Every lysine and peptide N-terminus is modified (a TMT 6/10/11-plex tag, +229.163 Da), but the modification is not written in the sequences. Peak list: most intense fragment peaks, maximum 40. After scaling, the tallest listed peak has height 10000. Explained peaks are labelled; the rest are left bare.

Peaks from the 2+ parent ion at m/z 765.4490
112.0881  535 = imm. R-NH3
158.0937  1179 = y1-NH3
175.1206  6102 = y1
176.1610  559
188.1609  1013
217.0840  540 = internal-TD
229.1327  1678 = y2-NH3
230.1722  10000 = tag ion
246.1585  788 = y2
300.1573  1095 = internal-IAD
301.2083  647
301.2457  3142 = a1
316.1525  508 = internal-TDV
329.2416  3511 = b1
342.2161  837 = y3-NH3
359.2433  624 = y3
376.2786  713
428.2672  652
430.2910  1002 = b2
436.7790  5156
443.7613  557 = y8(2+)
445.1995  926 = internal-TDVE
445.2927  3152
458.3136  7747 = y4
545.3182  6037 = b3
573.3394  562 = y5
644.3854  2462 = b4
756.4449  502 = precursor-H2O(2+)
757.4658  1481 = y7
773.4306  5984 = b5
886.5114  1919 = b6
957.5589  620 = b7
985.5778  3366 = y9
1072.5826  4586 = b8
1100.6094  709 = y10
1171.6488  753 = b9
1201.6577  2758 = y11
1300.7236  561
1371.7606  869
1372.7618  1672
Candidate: VTDVEIADVLAR
Est. probability: 99%
Formula: C64[13C]4H117N16[15N]O22
Mass error: +11.2 ppm
Matched intensity: 83%
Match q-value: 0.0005
Precursor neutral mass: 1528.883 Da
Order not shown by the fragments: none

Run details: Protein digestion was performed with trypsin. These are HCD spectra.